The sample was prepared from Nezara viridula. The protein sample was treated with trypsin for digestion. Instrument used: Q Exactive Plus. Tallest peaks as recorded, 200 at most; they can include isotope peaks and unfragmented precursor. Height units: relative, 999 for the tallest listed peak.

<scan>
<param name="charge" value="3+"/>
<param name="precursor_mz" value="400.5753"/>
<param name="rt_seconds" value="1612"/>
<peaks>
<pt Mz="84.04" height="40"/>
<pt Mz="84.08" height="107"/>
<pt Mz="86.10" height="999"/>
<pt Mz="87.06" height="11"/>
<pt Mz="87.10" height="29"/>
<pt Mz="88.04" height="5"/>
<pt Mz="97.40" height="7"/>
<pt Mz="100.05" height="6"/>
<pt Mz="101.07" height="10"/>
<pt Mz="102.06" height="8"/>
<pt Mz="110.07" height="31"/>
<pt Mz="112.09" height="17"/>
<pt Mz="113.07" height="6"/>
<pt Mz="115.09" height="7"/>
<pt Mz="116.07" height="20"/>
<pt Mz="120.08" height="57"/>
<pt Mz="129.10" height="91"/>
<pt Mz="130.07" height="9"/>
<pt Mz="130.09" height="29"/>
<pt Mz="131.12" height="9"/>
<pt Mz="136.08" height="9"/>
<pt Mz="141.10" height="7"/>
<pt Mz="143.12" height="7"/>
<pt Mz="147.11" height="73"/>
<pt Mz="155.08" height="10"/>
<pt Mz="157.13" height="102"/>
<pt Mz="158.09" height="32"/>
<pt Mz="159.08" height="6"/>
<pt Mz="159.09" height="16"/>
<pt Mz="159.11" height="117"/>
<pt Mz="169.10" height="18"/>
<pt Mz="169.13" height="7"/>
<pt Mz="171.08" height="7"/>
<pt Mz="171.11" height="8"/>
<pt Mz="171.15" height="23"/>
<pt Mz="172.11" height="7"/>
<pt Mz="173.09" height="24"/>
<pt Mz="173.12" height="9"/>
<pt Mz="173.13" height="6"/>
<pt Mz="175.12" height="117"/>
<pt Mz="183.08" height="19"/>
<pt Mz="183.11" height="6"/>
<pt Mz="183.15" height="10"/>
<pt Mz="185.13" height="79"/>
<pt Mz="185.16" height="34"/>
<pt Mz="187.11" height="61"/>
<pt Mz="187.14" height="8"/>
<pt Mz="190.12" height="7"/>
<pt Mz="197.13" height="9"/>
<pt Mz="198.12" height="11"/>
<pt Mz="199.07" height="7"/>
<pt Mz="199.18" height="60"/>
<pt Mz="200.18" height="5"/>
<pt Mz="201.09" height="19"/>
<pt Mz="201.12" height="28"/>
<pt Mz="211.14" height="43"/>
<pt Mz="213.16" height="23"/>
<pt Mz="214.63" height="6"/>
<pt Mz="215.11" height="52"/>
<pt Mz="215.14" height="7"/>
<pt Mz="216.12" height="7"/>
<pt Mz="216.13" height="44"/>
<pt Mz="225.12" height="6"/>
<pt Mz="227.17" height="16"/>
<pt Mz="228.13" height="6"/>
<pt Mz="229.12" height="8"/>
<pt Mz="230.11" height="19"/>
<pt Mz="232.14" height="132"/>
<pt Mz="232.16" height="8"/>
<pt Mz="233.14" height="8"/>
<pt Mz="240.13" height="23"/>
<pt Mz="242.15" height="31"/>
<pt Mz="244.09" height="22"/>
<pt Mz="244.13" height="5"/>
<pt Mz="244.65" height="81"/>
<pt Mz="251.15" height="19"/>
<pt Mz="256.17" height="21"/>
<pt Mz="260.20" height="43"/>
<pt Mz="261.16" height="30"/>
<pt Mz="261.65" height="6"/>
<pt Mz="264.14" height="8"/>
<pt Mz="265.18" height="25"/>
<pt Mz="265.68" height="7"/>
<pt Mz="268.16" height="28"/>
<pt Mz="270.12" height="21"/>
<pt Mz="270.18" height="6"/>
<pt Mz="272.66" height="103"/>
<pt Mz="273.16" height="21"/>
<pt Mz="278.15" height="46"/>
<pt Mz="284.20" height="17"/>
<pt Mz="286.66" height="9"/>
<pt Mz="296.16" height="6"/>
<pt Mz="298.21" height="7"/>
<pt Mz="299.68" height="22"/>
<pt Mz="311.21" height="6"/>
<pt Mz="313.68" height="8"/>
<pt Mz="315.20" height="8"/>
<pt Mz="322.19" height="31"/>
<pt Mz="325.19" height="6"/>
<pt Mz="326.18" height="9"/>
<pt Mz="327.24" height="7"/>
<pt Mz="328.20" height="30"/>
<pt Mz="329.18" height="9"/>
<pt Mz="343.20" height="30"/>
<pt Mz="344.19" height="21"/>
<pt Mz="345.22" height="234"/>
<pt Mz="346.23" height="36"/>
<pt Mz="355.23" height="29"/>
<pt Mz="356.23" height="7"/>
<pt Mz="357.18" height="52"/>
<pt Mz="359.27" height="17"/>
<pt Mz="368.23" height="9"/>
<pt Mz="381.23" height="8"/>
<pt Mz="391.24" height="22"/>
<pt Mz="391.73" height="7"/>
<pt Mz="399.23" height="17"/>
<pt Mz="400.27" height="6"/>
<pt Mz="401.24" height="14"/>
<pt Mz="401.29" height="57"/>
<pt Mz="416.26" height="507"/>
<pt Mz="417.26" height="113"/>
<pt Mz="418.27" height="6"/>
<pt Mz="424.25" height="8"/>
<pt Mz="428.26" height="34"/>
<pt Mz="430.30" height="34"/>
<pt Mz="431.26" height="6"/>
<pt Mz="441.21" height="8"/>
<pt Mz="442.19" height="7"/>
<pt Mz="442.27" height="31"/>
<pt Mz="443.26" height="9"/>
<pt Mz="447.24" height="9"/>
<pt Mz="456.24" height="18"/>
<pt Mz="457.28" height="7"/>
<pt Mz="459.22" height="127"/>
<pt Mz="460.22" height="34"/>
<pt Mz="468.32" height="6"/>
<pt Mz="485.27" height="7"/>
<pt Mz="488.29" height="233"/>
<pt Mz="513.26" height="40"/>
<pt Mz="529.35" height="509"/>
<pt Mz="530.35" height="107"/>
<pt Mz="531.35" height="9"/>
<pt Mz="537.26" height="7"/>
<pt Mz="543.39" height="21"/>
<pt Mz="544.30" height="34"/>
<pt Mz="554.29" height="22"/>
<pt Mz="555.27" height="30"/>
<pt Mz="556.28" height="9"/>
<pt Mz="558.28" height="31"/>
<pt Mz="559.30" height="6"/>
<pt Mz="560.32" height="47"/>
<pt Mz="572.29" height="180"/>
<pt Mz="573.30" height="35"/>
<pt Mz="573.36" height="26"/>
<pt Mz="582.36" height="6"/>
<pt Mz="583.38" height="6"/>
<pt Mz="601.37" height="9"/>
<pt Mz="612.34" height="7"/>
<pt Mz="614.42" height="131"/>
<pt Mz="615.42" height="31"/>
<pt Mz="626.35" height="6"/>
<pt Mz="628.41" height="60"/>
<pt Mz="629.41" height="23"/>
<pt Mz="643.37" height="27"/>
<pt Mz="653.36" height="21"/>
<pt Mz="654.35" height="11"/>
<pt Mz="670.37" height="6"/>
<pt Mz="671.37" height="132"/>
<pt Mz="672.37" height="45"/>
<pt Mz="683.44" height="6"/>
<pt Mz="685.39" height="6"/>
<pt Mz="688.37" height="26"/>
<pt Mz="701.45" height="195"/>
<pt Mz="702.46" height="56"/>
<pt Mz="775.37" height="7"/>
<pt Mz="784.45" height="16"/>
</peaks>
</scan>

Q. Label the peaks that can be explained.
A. y1 (175.12), y2 (232.14), y3 (345.22), y3^2 (173.12), y4 (416.26), y5 (529.35), y5^2 (265.18), y6 (628.41), b2 (216.13), b3 (344.19), b4 (459.22), b4^2 (230.11), b5^2 (286.66), b6 (671.37), y1-17 (158.09), y2-17 (215.11), y3-17 (328.20), b2-18 (198.12), b3-18 (326.18), b4-17 (442.19), b5-18 (554.29), b5-17 (555.27), b6-18 (653.36), b6-17 (654.35), internal IG-28 (143.12), internal LA-28 (157.13), internal IG (171.11), internal LA (185.13), internal IV-28 (185.16), internal DI-28 (201.12), internal IV (213.16), internal DI (229.12), internal AIG (242.15), internal QD (244.09), internal VLA (284.20), internal LAI (298.21), internal LAIG (355.23), internal QDI (357.18), internal QDIV (456.24), internal KQDI (485.27), immonium Q-17 (84.04), immonium K-17 (84.08), immonium L/I (86.10), immonium D (88.04), immonium Q (101.07), immonium R-17 (112.09), immonium L/I isotope (87.10), y2-17 isotope (216.12), y2 isotope (233.14), y5^2 isotope (265.68), y3 isotope (346.23), y4 isotope (417.26), y4 2nd isotope (418.27), b4 isotope (460.22), y5 isotope (530.35), y5 2nd isotope (531.35), b5-17 isotope (556.28), y6 isotope (629.41), b6 isotope (672.37)

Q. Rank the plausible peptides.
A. SKQDIVLAIGR
P(correct): 99%

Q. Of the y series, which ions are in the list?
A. y1, y2, y3, y4, y5 and y6.

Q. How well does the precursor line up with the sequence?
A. The theoretical m/z is 400.5751, which gives an error of +0.6 ppm.

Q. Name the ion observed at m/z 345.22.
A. The peak at m/z 345.22 comes from y3, that is, the last 3 residues (IGR), charge 1+.

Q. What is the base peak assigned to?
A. At m/z 86.10 the ion is immonium L/I, which denotes the immonium ion of leucine or isoleucine.